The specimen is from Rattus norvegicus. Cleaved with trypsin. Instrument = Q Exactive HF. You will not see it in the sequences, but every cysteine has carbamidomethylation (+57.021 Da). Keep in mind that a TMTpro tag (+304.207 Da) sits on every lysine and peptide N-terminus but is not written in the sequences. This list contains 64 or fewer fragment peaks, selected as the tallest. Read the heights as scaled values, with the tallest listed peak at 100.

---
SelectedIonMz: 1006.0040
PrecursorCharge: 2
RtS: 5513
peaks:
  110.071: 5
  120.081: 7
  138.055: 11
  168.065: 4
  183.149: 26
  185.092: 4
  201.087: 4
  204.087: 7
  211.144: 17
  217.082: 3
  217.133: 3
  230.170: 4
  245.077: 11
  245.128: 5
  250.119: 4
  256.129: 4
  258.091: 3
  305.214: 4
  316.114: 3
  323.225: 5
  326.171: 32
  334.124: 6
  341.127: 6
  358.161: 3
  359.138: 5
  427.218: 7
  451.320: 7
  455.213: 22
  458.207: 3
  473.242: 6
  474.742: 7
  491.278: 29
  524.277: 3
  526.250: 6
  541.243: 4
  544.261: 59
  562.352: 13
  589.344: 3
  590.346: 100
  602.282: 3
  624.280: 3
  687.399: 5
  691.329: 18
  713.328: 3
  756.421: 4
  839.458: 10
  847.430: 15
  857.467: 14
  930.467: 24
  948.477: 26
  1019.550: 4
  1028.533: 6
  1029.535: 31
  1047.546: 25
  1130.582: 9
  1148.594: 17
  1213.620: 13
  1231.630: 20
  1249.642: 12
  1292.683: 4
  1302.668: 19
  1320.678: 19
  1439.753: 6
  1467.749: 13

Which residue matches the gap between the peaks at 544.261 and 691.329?
gap=147.068; residue=phenylalanine (F); residue mass=147.068

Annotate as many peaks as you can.
334.124 (y3), 544.261 (y5), 691.329 (y6), 491.278 (b2), 590.346 (b3), 687.399 (b4), 847.430 (b5), 948.477 (b6), 1047.546 (b7), 1148.594 (b8), 1249.642 (b9), 1320.678 (b10), 1467.749 (b11), 201.087 (y2-H2O), 316.114 (y3-H2O), 526.250 (y5-H2O), 930.467 (b6-H2O), 1029.535 (b7-H2O), 1130.582 (b8-H2O), 1231.630 (b9-H2O), 1302.668 (b10-H2O), 562.352 (a3), 1019.550 (a7), 1292.683 (a10), 1439.753 (a11), 183.149 (PL-CO internal), 211.144 (PL internal), 217.082 (DE-CO internal), 217.133 (FP-CO internal), 245.077 (DE internal), 245.128 (FP internal), 258.091 (PC internal), 326.171 (EVP internal), 341.127 (PCT-H2O internal), 358.161 (LDE internal), 359.138 (PCT internal), 455.213 (PLDE internal), 458.207 (VPCT internal), 473.242 (FPLD internal), 120.081 (immonium F), 305.214 (cleaved tag)

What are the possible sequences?
GEVPCTVTTAFPLDEA (prob. 0.99)